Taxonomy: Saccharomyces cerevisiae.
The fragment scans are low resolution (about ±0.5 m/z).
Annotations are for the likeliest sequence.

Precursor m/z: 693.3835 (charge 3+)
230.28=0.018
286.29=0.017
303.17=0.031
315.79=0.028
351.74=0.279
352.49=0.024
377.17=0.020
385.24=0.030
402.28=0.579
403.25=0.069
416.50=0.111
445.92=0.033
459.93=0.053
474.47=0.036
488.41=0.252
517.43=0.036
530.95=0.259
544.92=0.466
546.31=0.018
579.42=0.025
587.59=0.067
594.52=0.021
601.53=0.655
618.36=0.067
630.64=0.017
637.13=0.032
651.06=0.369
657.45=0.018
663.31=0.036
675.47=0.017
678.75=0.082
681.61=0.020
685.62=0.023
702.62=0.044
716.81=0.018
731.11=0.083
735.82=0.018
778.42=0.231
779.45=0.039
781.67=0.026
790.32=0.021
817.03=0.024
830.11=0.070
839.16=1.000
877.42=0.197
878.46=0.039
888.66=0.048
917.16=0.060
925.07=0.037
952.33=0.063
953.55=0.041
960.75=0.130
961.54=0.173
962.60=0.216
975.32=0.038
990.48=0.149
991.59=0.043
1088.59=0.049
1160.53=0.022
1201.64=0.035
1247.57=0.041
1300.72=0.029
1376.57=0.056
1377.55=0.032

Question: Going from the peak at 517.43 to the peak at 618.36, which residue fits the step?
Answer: The two peaks differ by 100.93; this matches threonine (T), residue mass 101.05.

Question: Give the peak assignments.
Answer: 303.17: y3, 402.28: y4, 517.43: y5, 618.36: y6, 778.42: y7, 877.42: y8, 990.48: y9, 1160.53: y11, 1247.57: y12, 1376.57: y13, 587.59: b1, 702.62: b2, 351.74: b2++, 416.50: b3++, 459.93: b4++, 488.41: b5++, 1088.59: b6, 544.92: b6++, 1201.64: b7, 601.53: b7++, 1300.72: b8, 651.06: b8++, 731.11: b9++, 781.67: b10++, 839.16: b11++, 888.66: b12++, 917.16: b13++, 385.24: y4-NH3, 830.11: b11-H2O++, 403.25: y4 13C, 779.45: y7 13C, 878.46: y8 13C, 991.59: y9 13C, 1377.55: y13 13C

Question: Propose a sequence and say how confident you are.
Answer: [TMT6plex]-K[TMT6plex]DESGILVC[Carbamidomethyl]TDVGAR (99%)